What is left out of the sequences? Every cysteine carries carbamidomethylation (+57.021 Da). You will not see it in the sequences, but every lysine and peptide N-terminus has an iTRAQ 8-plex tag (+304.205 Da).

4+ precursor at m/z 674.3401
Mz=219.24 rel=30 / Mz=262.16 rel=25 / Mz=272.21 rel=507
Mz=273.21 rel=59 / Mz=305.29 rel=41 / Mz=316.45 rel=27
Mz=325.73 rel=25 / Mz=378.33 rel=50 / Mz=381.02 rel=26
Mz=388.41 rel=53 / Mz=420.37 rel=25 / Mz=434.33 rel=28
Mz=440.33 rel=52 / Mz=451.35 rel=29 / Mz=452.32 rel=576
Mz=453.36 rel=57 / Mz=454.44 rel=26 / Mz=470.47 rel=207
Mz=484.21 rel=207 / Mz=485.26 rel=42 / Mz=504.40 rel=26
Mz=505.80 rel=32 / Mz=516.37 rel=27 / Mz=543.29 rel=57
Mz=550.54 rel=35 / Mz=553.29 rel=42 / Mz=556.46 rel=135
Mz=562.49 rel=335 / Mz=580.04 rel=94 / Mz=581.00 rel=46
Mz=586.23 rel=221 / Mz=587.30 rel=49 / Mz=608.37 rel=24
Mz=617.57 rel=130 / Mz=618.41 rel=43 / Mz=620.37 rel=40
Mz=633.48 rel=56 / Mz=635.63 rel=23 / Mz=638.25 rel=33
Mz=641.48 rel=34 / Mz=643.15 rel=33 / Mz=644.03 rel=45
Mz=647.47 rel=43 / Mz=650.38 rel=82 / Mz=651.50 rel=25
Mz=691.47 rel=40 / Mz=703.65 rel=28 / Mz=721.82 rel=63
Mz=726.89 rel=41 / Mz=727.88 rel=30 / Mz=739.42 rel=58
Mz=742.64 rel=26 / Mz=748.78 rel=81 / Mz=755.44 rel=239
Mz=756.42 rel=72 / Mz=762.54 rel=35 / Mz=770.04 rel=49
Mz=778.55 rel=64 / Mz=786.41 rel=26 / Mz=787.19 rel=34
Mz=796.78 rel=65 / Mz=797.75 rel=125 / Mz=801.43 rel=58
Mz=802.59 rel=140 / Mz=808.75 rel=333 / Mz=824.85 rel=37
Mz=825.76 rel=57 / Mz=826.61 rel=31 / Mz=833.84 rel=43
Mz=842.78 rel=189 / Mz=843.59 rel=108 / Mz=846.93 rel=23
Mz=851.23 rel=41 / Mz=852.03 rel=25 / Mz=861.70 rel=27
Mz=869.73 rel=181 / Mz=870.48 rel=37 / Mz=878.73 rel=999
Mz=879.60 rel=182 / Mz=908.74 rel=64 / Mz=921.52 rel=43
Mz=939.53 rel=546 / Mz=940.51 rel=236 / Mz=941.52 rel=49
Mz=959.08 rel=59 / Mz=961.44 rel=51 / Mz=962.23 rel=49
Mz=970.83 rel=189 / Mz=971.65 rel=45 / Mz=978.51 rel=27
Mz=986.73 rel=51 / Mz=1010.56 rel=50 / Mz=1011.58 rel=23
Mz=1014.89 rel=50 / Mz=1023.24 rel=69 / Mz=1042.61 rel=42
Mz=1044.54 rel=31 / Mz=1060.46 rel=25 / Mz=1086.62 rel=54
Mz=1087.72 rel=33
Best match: M[Oxidation]PTQTDEEKAPSPAAEDPR
Confidence: firm
Formula: C99[13C]14H184N30[15N]2O41S; Calculated monoisotopic mass: 2693.3428 Da; Mass error: -4.3 ppm; Bonds covered: 9 of 18; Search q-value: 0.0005; Order taken from the database: P2-T3, T5-E7, E8-K9, P11-S12, P13-A15, E16-D17, P18-R19
What each peak is:
| m/z | ion |
|---|---|
| 878.73 | b10²⁺ |
| 452.32 | b1 |
| 939.53 | y9 |
| 272.21 | y2 |
| 562.49 | b7²⁺ |
| 755.44 | y7 |
| 940.51 | y9+i |
| 470.47 | y9²⁺ |
| 970.83 | b12²⁺ |
| 842.78 | b9²⁺ or y13-NH3²⁺ |
| 869.73 | b10-H2O²⁺ |
| 650.38 | b3 |
| 748.78 | y18³⁺ |
| 756.42 | y7+i |
| 778.55 | b4 |
| 959.08 | y15²⁺ |
| 453.36 | b1+i |
| 1010.56 | y10 |
| 505.80 | y10²⁺ |
| 516.37 | y4 |
| 651.50 | b3+i |
| 1011.58 | y10+i |

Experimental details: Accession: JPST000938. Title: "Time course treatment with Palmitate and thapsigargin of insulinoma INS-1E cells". The sample originates from Rattus rattus. Sample details: material: INS-1E insulinoma cells; strain: INS-1E. The digest was prepared with trypsin. These are CID spectra acquired on LTQ Orbitrap Velos. Fragment masses are of low resolution, good to about 0.5 m/z.